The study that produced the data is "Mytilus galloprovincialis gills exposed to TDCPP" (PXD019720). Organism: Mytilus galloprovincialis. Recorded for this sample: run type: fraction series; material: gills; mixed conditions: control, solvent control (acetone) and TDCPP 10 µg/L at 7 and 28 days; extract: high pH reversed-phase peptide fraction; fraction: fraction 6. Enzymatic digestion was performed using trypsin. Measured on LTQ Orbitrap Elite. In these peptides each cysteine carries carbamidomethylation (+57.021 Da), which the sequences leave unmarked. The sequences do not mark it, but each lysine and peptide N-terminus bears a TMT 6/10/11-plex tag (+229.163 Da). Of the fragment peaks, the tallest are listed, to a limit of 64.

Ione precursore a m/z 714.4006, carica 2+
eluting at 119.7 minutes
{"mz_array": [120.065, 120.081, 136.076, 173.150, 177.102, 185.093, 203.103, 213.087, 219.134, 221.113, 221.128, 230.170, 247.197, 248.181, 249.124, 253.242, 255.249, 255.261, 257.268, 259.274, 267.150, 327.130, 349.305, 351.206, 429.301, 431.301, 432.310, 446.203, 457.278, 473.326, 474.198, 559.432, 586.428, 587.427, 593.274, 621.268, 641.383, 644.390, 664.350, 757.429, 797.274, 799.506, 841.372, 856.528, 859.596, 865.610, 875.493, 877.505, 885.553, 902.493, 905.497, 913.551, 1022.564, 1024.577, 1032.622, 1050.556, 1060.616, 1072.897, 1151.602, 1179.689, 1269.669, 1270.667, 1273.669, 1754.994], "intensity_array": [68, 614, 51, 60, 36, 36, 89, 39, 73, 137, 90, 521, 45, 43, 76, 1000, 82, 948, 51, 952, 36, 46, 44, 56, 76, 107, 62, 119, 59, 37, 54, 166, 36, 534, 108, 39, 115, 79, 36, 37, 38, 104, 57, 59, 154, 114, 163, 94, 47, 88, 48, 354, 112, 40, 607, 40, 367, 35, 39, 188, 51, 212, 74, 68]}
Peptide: KPDGGFFTT 99%
Mods: only the fixed ones; Theoretical neutral mass: 1426.7862 Da; Error: +0.3 ppm; Intensity explained: 39%; Observed mass: 1426.787 Da; Order not fixed by the main ion series: P2-D3
Annotated peaks:
120.08 imm. F
1032.62 a6+
587.43 b1+
230.17 cleaved tag
1060.62 b6+
913.55 b5+
559.43 a1+
221.11 y2+
799.51 b3+
203.10 y2-H2O+
120.07 y1+
856.53 b4+
457.28 b5++
841.37 y8+
474.20 internal-PDGGF
885.55 a5+
327.13 internal-PDGG
621.27 internal-PDGGFF